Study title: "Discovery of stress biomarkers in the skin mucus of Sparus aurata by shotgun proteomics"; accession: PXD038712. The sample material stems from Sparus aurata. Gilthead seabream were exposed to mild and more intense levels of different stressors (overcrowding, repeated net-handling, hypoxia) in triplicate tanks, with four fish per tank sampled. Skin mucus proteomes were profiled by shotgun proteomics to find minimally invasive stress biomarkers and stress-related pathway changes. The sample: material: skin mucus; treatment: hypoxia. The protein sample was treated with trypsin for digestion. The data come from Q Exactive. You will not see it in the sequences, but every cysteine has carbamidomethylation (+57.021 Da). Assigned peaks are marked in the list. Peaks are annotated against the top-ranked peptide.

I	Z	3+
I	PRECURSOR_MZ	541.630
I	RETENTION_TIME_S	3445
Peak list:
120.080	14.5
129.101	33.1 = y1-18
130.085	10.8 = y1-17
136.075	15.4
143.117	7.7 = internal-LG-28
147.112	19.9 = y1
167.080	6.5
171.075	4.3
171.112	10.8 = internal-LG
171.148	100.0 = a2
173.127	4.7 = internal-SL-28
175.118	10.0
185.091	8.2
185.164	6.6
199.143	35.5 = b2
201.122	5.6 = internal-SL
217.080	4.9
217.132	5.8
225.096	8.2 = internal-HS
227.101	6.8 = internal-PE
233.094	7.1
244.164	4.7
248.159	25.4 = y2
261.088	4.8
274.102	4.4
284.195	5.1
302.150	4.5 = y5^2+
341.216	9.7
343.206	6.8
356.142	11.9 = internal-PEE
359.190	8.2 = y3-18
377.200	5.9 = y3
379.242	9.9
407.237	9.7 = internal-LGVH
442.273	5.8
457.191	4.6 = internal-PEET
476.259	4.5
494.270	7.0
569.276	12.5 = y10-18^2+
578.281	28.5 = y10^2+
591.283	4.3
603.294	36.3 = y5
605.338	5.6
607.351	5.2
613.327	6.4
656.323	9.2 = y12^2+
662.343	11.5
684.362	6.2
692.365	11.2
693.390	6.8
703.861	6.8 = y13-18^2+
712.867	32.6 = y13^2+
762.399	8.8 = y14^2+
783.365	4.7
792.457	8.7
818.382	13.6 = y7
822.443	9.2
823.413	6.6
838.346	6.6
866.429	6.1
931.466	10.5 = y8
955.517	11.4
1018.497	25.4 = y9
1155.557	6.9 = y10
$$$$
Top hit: VVLGVHSLSQPEETK (confidence 0.99)
PTMs: none | Elemental formula: C71H119N19O24 | Monoisotopic mass: 1621.8675 Da | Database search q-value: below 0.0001 | Protein's organism: Sparus aurata | Precursor neutral mass: 1621.868 Da | Order not fixed by the main ion series: G4-V5, S9-Q10, P11-E12